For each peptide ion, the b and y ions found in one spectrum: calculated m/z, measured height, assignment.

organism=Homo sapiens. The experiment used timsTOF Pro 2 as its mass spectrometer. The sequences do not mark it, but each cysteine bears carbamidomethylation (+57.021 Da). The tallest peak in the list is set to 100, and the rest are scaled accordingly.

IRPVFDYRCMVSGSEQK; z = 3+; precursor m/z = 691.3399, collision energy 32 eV
270.19 42 b2
466.31 44 b4
672.81 100 y11++
728.41 32 b6
899.42 49 b15++
901.91 45 y15++
963.45 46 b16++

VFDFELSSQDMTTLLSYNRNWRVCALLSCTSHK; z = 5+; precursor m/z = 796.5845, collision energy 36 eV
247.14 53 b2
362.17 43 b3
371.20 39 y3
416.70 65 y7++
472.25 49 y4
508.76 52 y9++
509.24 75 b4
632.28 50 y5
638.28 100 b5
719.31 42 y6
751.37 90 b6
832.40 71 y7
838.40 35 b7
866.42 64 y14++
925.43 56 b8
944.48 43 y15++
1016.52 27 y9
1168.52 38 b10
1630.80 19 b27++

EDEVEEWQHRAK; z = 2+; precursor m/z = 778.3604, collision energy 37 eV
374.12 79 b3
511.31 100 y4
602.23 34 b5
639.37 73 y5
731.27 51 b6
825.45 52 y6
954.49 38 y7
1083.53 33 y8
1182.60 22 y9

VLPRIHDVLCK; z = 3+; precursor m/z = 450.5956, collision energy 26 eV
307.14 26 y2
416.25 42 b7++
420.23 24 y3
465.78 26 b8++
466.31 17 b4
519.30 17 y4
522.32 23 b9++
569.31 100 y9++
625.86 23 y10++
634.32 29 y5
831.48 20 b7
1043.64 12 b9

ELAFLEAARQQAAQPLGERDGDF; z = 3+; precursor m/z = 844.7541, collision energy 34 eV
243.13 4 b2
314.17 30 b3
461.24 42 b4
501.27 47 b9++
503.24 86 y9++
565.30 56 b10++
567.26 42 y10++
574.32 47 b5
602.78 94 y11++
629.33 63 b11++
638.30 32 y12++
664.85 88 b12++
700.37 38 b13++
702.33 53 y13++
703.37 42 b6
738.31 49 y6
764.40 62 b14++
766.36 37 y14++
774.40 33 b7
795.33 28 y7
812.93 35 b15++
844.41 49 y15++
845.44 31 b8
869.47 45 b16++
879.93 73 y16++
908.41 31 y8
915.45 52 y17++
962.50 34 b18++
979.97 47 y18++
1001.54 16 b9
1005.46 94 y9
1036.51 100 y19++
1110.05 31 y20++
1126.57 27 b21++
1129.60 16 b10
1133.52 51 y10
1145.56 59 y21++
1204.56 34 y11
1257.66 23 b11
1328.70 20 b12
1399.73 14 b13
1527.79 28 b14

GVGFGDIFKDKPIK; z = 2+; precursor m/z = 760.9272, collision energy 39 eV
214.12 65 b3
260.20 74 y2
357.25 100 y3
361.19 62 b4
485.34 56 y4
533.24 43 b6
646.32 35 b7
728.47 7 y6
875.53 56 y7
921.48 40 b9
988.62 51 y8
1036.51 27 b10
1103.65 34 y9
1160.67 61 y10
1164.60 41 b11
1261.66 37 b12
1364.76 42 y12
1374.74 41 b13